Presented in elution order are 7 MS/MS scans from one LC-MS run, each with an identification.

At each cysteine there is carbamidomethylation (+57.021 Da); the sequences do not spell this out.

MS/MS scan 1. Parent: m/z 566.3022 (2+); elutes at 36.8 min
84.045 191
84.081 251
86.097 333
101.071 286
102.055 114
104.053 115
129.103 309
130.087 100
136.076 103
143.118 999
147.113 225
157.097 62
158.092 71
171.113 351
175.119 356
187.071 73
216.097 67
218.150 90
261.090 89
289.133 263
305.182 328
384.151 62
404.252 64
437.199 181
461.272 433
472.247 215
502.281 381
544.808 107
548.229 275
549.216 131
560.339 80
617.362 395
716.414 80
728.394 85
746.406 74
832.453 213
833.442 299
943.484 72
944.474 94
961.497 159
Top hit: GIQSQ[Deamidated]GVGVSAK
P(correct): 90%
Alternative assignments: GIQ[Deamidated]SQGVGVSAK 10%
Same sequence; the site is what is uncertain.
Fragment annotation, taking the likeliest candidate:
84.045 191 imm. Q-NH3
84.081 251 imm. K-NH3
86.097 333 imm. L/I
101.071 286 imm. Q
102.055 114 ?
104.053 115 ?
129.103 309 y1-H2O
130.087 100 y1-NH3
136.076 103 ?
143.118 999 a2
147.113 225 y1
157.097 62 internal-GV
158.092 71 ?
171.113 351 b2
175.119 356 ?
187.071 73 internal-Q[Deamidated]G
216.097 67 internal-QS
218.150 90 y2
261.090 89 ?
289.133 263 ?
305.182 328 y3
384.151 62 ?
404.252 64 y4
437.199 181 ?
461.272 433 y5
472.247 215 y10-H2O 2+
502.281 381 ?
544.808 107 ?
548.229 275 ?
549.216 131 ?
560.339 80 y6
617.362 395 y7
716.414 80 ?
728.394 85 y8-H2O
746.406 74 y8
832.453 213 ?
833.442 299 y9
943.484 72 y10-H2O
944.474 94 y10-NH3
961.497 159 y10

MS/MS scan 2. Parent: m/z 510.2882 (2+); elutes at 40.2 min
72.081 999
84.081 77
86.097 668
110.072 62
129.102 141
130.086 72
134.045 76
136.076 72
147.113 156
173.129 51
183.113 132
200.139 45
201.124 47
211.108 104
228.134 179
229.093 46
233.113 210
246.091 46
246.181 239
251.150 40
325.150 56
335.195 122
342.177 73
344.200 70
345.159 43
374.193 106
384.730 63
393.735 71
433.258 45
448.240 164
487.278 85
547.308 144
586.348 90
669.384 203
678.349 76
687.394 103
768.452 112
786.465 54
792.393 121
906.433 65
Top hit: VHHLVTVVD isolated at M+1
P(correct): 99%
Fragment annotation:
72.081 999 imm. V
84.081 77 ?
86.097 668 imm. L/I
110.072 62 imm. H
129.102 141 ?
130.086 72 ?
134.045 76 y1
136.076 72 ?
147.113 156 ?
173.129 51 internal-VT-CO
183.113 132 internal-VT-H2O
200.139 45 ?
201.124 47 internal-VT
211.108 104 ?
228.134 179 ?
229.093 46 ?
233.113 210 y2
246.091 46 ?
246.181 239 ?
251.150 40 internal-HL
325.150 56 ?
335.195 122 b6-H2O 2+
342.177 73 ?
344.200 70 b6 2+
345.159 43 ?
374.193 106 b3
384.730 63 b7-H2O 2+
393.735 71 b7 2+
433.258 45 ?
448.240 164 ?
487.278 85 b4
547.308 144 ?
586.348 90 b5
669.384 203 b6-H2O
678.349 76 ?
687.394 103 b6
768.452 112 b7-H2O
786.465 54 b7
792.393 121 ?
906.433 65 ?

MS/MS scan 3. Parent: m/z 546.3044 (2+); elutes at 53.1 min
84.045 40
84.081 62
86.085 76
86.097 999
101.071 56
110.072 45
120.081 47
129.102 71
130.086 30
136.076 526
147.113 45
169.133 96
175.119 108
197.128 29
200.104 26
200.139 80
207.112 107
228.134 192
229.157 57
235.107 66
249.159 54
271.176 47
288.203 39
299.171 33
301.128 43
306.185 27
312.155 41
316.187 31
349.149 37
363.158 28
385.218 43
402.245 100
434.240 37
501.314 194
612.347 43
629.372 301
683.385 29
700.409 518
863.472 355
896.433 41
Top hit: GGIYAQVNLR isolated at M+1
P(correct): 99%
Fragment annotation:
84.045 40 imm. Q-NH3
84.081 62 ?
86.085 76 ?
86.097 999 imm. L/I
101.071 56 imm. Q
110.072 45 ?
120.081 47 ?
129.102 71 ?
130.086 30 ?
136.076 526 imm. Y
147.113 45 ?
169.133 96 ?
175.119 108 y1
197.128 29 ?
200.104 26 internal-AQ
200.139 80 a3
207.112 107 internal-YA-CO
228.134 192 b3
229.157 57 ?
235.107 66 internal-YA
249.159 54 ?
271.176 47 y2-NH3
288.203 39 y2
299.171 33 internal-AQV
301.128 43 ?
306.185 27 ?
312.155 41 ?
316.187 31 ?
349.149 37 ?
363.158 28 ?
385.218 43 y3-NH3
402.245 100 y3
434.240 37 ?
501.314 194 y4
612.347 43 y5-NH3
629.372 301 y5
683.385 29 y6-NH3
700.409 518 y6
863.472 355 y7
896.433 41 ?

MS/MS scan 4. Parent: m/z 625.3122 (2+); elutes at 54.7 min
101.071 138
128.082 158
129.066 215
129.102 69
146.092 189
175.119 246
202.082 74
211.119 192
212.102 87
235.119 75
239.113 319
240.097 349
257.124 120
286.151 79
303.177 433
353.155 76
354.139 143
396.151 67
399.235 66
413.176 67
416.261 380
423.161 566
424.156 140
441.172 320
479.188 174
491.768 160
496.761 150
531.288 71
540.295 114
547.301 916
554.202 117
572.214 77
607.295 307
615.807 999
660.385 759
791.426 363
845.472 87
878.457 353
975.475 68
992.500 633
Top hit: QQNSMIMLGAR isolated at M+1
P(correct): 99%
Fragment annotation:
101.071 138 a1
128.082 158 ?
129.066 215 internal-GA
129.102 69 ?
146.092 189 ?
175.119 246 y1
202.082 74 internal-NS
211.119 192 ?
212.102 87 ?
235.119 75 ?
239.113 319 b2-H2O
240.097 349 b2-NH3
257.124 120 b2
286.151 79 y3-NH3
303.177 433 y3
353.155 76 b3-H2O
354.139 143 b3-NH3
396.151 67 ?
399.235 66 y4-NH3
413.176 67 ?
416.261 380 y4
423.161 566 ?
424.156 140 ?
441.172 320 b4-NH3
479.188 174 ?
491.768 160 ?
496.761 150 ?
531.288 71 ?
540.295 114 ?
547.301 916 y5
554.202 117 ?
572.214 77 b5-NH3
607.295 307 ?
615.807 999 precursor-H2O 2+
660.385 759 y6
791.426 363 y7
845.472 87 ?
878.457 353 y8
975.475 68 y9-NH3
992.500 633 y9

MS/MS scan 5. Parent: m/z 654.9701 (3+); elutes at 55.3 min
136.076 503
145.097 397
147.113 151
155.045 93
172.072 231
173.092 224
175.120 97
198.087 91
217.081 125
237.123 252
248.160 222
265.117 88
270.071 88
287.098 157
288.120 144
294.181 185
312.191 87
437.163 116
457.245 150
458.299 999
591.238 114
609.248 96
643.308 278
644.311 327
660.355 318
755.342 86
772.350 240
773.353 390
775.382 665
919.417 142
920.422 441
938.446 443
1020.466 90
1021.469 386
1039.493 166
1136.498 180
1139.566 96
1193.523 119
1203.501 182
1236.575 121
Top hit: TADTYGVGGTTYDSDPLTK isolated at M+1
P(correct): 99%
Fragment annotation:
136.076 503 imm. Y
145.097 397 a2
147.113 151 y1
155.045 93 ?
172.072 231 ?
173.092 224 b2
175.120 97 ?
198.087 91 ?
217.081 125 internal-DT
237.123 252 internal-TY-CO
248.160 222 y2
265.117 88 internal-TY
270.071 88 ?
287.098 157 ?
288.120 144 b3
294.181 185 internal-PLT-H2O
312.191 87 internal-PLT
437.163 116 ?
457.245 150 ?
458.299 999 y4
591.238 114 b6-H2O
609.248 96 b6
643.308 278 ?
644.311 327 ?
660.355 318 y6
755.342 86 ?
772.350 240 ?
773.353 390 ?
775.382 665 y7
919.417 142 ?
920.422 441 ?
938.446 443 y8
1020.466 90 ?
1021.469 386 ?
1039.493 166 y9
1136.498 180 ?
1139.566 96 ?
1193.523 119 ?
1203.501 182 ?
1236.575 121 y12-H2O

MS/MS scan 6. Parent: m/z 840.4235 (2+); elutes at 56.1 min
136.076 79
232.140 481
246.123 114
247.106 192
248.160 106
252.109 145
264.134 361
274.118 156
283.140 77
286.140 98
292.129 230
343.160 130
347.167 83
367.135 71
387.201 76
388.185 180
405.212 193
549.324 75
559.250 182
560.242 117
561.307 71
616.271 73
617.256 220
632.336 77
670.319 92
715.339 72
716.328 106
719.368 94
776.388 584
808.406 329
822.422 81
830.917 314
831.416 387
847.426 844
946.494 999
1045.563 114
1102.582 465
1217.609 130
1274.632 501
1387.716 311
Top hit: QYLGDGVVAGSATIDGR isolated at M+1
P(correct): 99%
Fragment annotation:
136.076 79 imm. Y
232.140 481 y2
246.123 114 ?
247.106 192 ?
248.160 106 ?
252.109 145 ?
264.134 361 a2
274.118 156 b2-H2O
283.140 77 ?
286.140 98 internal-LGD
292.129 230 b2
343.160 130 internal-LGDG
347.167 83 y3
367.135 71 ?
387.201 76 b3-H2O
388.185 180 b3-NH3
405.212 193 b3
549.324 75 ?
559.250 182 b5-H2O
560.242 117 ?
561.307 71 ?
616.271 73 b6-H2O
617.256 220 b6-NH3
632.336 77 y6
670.319 92 ?
715.339 72 b7-H2O
716.328 106 b7-NH3
719.368 94 y7
776.388 584 y8
808.406 329 ?
822.422 81 ?
830.917 314 precursor-H2O 2+
831.416 387 precursor-NH3 2+
847.426 844 y9
946.494 999 y10
1045.563 114 y11
1102.582 465 y12
1217.609 130 y13
1274.632 501 y14
1387.716 311 y15

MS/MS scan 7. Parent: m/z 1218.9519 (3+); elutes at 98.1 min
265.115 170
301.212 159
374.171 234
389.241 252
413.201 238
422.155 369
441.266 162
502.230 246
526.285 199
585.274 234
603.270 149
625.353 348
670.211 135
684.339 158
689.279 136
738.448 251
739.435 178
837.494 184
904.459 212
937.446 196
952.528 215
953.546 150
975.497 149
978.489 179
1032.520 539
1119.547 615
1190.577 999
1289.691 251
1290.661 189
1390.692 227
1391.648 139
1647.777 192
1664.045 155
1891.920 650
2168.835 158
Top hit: EYEIPSIDLVIVDLYPFEQTVASGASEADIIEK isolated at M+1
P(correct): 90%
Fragment annotation:
265.115 170 a2
301.212 159 ?
374.171 234 internal-PFE
389.241 252 y3
413.201 238 internal-PSID
422.155 369 b3
441.266 162 internal-IDLV
502.230 246 internal-PFEQ
526.285 199 internal-PSIDL
585.274 234 ?
603.270 149 internal-PFEQT
625.353 348 internal-PSIDLV
670.211 135 ?
684.339 158 ?
689.279 136 ?
738.448 251 ?
739.435 178 ?
837.494 184 ?
904.459 212 y8
937.446 196 y18-H2O 2+
952.528 215 ?
953.546 150 ?
975.497 149 y9
978.489 179 ?
1032.520 539 y10
1119.547 615 y11
1190.577 999 y12
1289.691 251 ?
1290.661 189 ?
1390.692 227 y14
1391.648 139 ?
1647.777 192 y16
1664.045 155 ?
1891.920 650 y18
2168.835 158 ?

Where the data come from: The sample was taken from Segatella baroniae B14. Protein extraction, SDS-PAGE, in-gel tryptic digest, STAGE tips; nano-LC (C18, 110 min gradient) on Q Exactive HF-X, label-free quantification with MaxQuant. Recorded for this sample: strain: B14; material: cells; medium: M2-B. Cleavage enzyme: trypsin. Fragmentation = HCD.